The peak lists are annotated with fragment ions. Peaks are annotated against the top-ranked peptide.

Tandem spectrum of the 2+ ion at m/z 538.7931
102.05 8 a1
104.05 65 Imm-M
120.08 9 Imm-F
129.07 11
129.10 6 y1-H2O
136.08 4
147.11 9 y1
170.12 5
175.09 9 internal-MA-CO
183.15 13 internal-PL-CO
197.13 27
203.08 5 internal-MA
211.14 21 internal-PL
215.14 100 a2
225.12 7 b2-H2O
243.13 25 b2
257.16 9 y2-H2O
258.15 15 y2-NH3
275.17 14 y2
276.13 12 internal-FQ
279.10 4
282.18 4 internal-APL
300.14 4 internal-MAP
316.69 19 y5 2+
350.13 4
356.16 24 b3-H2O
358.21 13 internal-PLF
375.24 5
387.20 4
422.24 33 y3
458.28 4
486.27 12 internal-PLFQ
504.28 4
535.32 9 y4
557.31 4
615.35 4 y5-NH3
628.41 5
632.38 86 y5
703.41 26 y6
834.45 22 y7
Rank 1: EIMAPLFQK (prob. 0.99)
PTMs: none | Monoisotopic mass: 1075.5736 Da | Mass error: -1.8 ppm | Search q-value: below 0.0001 | Observed mass: 1075.572 Da | Order taken from the database: E1-I2

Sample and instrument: Proteolytic enzyme: trypsin. Fragmentation | HCD.